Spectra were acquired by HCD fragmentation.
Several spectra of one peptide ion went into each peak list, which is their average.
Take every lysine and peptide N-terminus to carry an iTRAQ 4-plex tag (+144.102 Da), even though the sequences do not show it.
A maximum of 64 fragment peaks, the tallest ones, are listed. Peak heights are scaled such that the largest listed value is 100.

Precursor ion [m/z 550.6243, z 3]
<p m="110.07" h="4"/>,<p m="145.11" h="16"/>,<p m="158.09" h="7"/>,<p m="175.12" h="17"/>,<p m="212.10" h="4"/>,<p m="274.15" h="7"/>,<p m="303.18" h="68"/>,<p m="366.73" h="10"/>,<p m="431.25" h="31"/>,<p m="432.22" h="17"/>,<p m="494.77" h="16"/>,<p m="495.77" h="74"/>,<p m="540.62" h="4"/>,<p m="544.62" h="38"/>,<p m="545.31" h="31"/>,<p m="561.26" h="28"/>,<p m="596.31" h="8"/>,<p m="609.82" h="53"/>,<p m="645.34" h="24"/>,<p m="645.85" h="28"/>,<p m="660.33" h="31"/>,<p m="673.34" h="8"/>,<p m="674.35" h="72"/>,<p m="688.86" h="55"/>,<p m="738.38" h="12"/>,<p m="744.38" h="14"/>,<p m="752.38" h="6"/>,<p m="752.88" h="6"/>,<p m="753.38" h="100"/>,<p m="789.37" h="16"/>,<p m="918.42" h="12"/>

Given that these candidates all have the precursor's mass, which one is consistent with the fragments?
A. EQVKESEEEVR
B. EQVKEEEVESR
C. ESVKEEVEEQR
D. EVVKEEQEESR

Result: C, ESVKEEVEEQR.

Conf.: 0.99
Peak labels:
145.11 → intact tag
158.09 → y1-17
175.12 → y1
274.15 → b1
303.18 → y2
366.73 → b4^2
431.25 → b5^2
432.22 → y3
495.77 → b6^2
544.62 → precursor-18^3
545.31 → b7^2
561.26 → y4
609.82 → b8^2
645.34 → y9^2
645.85 → y9^2+i
660.33 → y5
674.35 → b9^2
688.86 → y10^2
738.38 → b10^2
789.37 → y6
918.42 → y7